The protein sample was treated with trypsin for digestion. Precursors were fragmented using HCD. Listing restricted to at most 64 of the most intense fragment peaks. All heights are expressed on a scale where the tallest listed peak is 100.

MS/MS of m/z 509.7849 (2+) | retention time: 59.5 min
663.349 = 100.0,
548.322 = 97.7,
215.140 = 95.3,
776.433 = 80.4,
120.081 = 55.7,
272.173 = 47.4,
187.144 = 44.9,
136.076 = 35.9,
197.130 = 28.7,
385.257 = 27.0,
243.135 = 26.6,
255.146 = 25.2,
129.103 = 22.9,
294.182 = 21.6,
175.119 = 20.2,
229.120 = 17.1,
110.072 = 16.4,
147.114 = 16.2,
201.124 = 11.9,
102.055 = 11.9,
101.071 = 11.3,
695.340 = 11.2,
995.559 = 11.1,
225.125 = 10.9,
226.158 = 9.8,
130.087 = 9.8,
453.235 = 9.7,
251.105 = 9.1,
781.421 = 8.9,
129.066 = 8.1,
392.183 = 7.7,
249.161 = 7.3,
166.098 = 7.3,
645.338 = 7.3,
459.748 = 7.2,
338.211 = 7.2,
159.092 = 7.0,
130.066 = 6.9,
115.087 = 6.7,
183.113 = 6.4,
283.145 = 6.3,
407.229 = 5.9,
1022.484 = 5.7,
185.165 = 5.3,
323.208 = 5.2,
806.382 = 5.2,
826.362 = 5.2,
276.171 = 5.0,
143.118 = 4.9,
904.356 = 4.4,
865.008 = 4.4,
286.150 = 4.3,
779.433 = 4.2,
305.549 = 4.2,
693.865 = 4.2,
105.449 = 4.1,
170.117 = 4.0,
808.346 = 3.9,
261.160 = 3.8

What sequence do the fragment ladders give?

The neutral mass of the precursor (m/z 509.7849, 2+) is 1017.555 Da.

The y series is read from the C-terminus and starts from water plus a proton (19.018):
y1 175.119: +156.101 = R
y2 272.173: +97.054 = P
y3 385.257: +113.084 = L/I
y4 548.322: +163.065 = Y
y5 663.349: +115.027 = D
y6 776.433: +113.084 = L/I
From the last y ion up to MH+: 242.13 = a mass that would fit E + L/I, or K + N

Partial sequence: [gap 242.13]LDYLPR. Mass does not tell L from I, so L stands for either.

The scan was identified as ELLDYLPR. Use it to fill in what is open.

242.13: EL, 242.127 by calculation
The whole peptide comes to 1017.549 Da, against 1017.555 measured.

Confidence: very high
Peak labels:
y5 663.349
y4 548.322
a2 215.140
y6 776.433
y2 272.173
imm Y 136.076
y3 385.257
b2 243.135
y2-NH3 255.146
y1 175.119
int. LD 229.120
int. LD-CO 201.124
a1 102.055
b2-H2O 225.125
b4-H2O 453.235
int. LDY 392.183
y5-H2O 645.338
b3-H2O 338.211